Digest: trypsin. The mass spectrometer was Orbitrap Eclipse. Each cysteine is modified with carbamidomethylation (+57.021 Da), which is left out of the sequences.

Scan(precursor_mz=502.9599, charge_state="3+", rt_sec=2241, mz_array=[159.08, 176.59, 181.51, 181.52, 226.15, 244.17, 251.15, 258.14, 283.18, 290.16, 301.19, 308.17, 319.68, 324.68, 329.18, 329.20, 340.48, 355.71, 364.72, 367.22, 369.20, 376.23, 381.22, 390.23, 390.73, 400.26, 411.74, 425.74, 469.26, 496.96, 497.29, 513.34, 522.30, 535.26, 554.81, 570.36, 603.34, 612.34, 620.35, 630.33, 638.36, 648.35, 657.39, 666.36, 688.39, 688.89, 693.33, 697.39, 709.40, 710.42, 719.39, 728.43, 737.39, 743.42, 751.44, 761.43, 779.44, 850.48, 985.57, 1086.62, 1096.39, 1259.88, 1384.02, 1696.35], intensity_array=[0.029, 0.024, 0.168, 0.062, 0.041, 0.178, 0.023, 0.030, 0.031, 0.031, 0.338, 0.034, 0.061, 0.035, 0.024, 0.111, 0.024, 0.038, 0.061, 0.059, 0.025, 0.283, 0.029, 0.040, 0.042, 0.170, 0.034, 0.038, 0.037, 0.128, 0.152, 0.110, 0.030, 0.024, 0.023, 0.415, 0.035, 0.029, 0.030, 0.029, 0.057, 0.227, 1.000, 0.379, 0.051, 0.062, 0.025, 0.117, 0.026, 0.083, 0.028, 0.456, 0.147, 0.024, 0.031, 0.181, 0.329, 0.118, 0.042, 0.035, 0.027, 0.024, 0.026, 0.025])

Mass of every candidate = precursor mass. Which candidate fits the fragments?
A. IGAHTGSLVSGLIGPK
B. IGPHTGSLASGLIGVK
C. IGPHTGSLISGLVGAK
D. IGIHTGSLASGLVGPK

IGIHTGSLASGLVGPK, labeled D. b and y ions matched: 5 for A, 2 for B, 3 for C and 20 for D.

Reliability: 0.99
Explained peaks: 159.08 = int TG, 226.15 = y2-H2O, 244.17 = y2, 251.15 = int IH, 258.14 = int GSL, 283.18 = y3-H2O, 301.19 = y3, 308.17 = int GIH, 324.68 = b7-H2O^2, 329.18 = int GSLA, 329.20 = y7^2, 355.71 = y8-H2O^2, 364.72 = y8^2, 381.22 = b8-H2O^2, 390.23 = b8^2, 400.26 = y4, 425.74 = b9^2, 469.26 = b10^2, 496.96 = p-H2O^3, 497.29 = p-H2O^3 iso1, 513.34 = y5, 522.30 = b5, 570.36 = y6, 603.34 = y13-H2O^2, 612.34 = y13^2, 638.36 = a7, 648.35 = b7-H2O, 657.39 = y7, 666.36 = b7, 688.39 = y15-H2O^2, 688.89 = y15-H2O^2 iso1, 697.39 = y15^2, 710.42 = y8-H2O, 728.43 = y8, 751.44 = a8, 761.43 = b8-H2O, 779.44 = b8, 850.48 = b9, 985.57 = y11, 1086.62 = y12